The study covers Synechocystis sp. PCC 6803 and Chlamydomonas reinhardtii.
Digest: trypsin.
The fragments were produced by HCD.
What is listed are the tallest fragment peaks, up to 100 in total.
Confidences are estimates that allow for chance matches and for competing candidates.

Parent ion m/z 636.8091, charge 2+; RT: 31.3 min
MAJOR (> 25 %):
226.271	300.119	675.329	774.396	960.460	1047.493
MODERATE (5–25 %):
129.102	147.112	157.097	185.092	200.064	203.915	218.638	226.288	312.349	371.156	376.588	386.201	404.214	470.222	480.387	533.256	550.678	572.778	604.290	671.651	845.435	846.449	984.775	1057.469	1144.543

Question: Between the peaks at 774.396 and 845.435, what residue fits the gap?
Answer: The observed gap, 71.039, agrees with the residue mass of alanine (A), 71.037.

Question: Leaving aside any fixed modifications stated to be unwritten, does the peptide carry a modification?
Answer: No modifications to list.

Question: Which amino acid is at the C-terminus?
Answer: Lysine, i.e. K.

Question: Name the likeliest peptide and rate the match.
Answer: GAPSDAVAAEQEK
How sure: 99%

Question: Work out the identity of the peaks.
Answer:
147.112: y1+ +K
404.214: y3+ +QE
533.256: y4+ +E
604.290: y5+ +A
675.329: y6+ +A
774.396: y7+ +V
845.435: y8+ +A
960.460: y9+ +D
1047.493: y10+ +S
1144.543: y11+ +P
572.778: y11++
129.102: y1-H2O+
386.201: y3-H2O+
157.097: int PS-CO
185.092: int PS
300.119: int PSD
371.156: int APSD
470.222: int PSDAV

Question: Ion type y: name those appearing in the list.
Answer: y1, y3, y4, y5, y6, y7, y8, y9, y10 and y11.